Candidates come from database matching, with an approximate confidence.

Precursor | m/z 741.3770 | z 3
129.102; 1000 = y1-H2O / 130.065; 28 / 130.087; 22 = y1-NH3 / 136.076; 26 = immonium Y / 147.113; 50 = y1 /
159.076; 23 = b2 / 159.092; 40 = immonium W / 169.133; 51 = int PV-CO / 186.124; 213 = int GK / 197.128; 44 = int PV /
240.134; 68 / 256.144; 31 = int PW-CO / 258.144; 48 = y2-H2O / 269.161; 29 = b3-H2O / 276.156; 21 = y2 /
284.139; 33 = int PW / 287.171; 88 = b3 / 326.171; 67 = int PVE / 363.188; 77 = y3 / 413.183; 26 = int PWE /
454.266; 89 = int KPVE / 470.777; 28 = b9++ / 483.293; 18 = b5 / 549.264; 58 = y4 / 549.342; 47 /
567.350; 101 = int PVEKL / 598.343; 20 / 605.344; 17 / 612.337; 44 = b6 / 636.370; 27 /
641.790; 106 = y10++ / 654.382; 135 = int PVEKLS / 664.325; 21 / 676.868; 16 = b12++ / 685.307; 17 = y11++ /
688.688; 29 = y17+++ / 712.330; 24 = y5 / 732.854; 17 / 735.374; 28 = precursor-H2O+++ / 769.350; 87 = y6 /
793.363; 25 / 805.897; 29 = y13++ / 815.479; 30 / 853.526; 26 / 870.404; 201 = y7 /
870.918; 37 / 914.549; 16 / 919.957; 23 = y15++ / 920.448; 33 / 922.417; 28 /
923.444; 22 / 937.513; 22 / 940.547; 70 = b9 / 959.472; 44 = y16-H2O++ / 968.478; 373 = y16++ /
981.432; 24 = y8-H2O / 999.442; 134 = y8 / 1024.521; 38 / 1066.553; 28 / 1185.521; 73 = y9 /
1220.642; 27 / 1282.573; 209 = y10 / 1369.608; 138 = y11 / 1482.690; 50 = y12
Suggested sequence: TGKPVEKLSPWETGYWSEK, very high, 99%
PTMs: none
Intensity explained: 87%
Organism: Akkermansia muciniphila
Stretches of unproven order: T1-G2

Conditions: Sampled organism(s): Akkermansia muciniphila ATCC BAA-835. Sample conditions: strain: MucT (ATCC BAA-835); material: cells; medium: basal medium; treatment: vehicle control; time: 21 h. Proteins were proteolysed with trypsin. Spectra were acquired by HCD fragmentation; the instrument was Orbitrap Exploris 480.